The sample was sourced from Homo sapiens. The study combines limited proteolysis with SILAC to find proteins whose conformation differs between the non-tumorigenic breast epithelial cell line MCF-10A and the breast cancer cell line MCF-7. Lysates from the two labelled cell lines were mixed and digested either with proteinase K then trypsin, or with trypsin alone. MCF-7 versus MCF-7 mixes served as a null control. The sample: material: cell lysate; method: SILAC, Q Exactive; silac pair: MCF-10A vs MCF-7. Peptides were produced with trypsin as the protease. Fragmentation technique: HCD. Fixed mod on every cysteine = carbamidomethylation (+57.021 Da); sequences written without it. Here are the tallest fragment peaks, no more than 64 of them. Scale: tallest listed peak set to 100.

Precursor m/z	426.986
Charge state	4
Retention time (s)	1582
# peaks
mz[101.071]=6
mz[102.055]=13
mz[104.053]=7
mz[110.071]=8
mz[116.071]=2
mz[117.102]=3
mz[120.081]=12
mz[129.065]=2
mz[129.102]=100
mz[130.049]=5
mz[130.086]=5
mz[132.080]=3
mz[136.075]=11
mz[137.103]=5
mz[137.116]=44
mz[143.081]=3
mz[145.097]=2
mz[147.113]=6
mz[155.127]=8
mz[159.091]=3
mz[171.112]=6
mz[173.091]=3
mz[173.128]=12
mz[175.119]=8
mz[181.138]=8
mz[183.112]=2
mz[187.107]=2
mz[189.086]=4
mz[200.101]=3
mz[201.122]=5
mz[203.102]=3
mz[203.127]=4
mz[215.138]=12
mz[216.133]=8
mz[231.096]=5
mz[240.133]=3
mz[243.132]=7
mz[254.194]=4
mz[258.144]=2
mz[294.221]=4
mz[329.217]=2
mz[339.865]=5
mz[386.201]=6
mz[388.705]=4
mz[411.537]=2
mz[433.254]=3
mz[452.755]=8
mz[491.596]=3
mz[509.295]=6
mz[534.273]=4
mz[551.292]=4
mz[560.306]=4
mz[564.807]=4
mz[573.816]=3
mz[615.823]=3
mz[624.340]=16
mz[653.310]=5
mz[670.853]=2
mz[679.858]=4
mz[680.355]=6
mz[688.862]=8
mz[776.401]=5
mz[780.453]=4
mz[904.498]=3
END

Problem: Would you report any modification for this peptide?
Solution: No, nothing to report.

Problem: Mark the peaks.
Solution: 147.113 [y1 +K]; 534.273 [y4 +MQQ]; 776.401 [y6 +NK]; 388.705 [y6²⁺]; 904.498 [y7 +K]; 452.755 [y7²⁺]; 509.295 [y8²⁺ +I]; 339.865 [y8³⁺]; 573.816 [y9²⁺ +E]; 624.340 [y10²⁺ +T]; 688.862 [y11²⁺ +E]; 216.133 [b2 +SK]; 329.217 [b3 +I]; 129.102 [y1-H2O]; 130.086 [y1-NH3]; 258.144 [y2-NH3]; 386.201 [y3-NH3]; 564.807 [y9-H2O²⁺]; 615.823 [y10-NH3²⁺]; 679.858 [y11-H2O²⁺]; 680.355 [y11-NH3²⁺]; 101.071 [Q immonium]; 102.055 [E immonium]; 104.053 [M immonium]

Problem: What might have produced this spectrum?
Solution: SKIETEIKNKMQQK, secure, 99%

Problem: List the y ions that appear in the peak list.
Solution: y1, y4, y6, y7, y8, y9, y10 and y11.

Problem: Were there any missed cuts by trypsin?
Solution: Total missed: 3 (after K2, K8 and K10).